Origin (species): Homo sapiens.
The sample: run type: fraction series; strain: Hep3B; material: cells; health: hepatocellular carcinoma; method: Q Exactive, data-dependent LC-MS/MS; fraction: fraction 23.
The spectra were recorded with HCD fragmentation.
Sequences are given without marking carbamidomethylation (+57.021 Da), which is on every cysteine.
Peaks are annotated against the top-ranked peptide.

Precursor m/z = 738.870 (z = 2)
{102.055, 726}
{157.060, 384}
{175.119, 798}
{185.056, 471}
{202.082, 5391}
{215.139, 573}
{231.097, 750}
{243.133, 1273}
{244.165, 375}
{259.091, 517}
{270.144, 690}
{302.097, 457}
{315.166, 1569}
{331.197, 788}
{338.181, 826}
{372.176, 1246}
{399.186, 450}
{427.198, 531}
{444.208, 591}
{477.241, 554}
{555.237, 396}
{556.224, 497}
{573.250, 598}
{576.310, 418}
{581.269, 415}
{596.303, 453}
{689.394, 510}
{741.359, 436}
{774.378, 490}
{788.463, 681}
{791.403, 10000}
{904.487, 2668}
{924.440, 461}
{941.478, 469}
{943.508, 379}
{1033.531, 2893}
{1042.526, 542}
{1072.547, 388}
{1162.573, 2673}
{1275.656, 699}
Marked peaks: {"y1 +R": 175.119, "y2 +Y": 338.181, "y4 +NE": 581.269, "y6 +PL": 791.403, "y7 +L": 904.487, "y8 +E": 1033.531, "y9 +E": 1162.573, "y10 +L": 1275.656, "b2 +SN": 202.082, "b3 +L": 315.166, "b4 +E": 444.208, "b5 +E": 573.250, "y6-NH3": 774.378, "b2-NH3": 185.056, "b5-H2O": 555.237, "b5-NH3": 556.224, "int(LE-CO)": 215.139, "int(LE)": 243.133, "int(EE)": 259.091, "int(LEE)": 372.176, "immonium E": 102.055}
Putative peptide: SNLEELPLNEYR
Estimated probability: 99%
Formula: C64H101N17O23; Monoisotopic mass: 1475.7256 Da; Organism: Homo sapiens; Residues the ladder does not order: S1-N2, P7-L8, N9-E10
Looks chimeric with: TEIDEVVLVGGSTR [z=2] - b2 231.097, y5 477.241, y6 576.310, y7 689.394, y8 788.463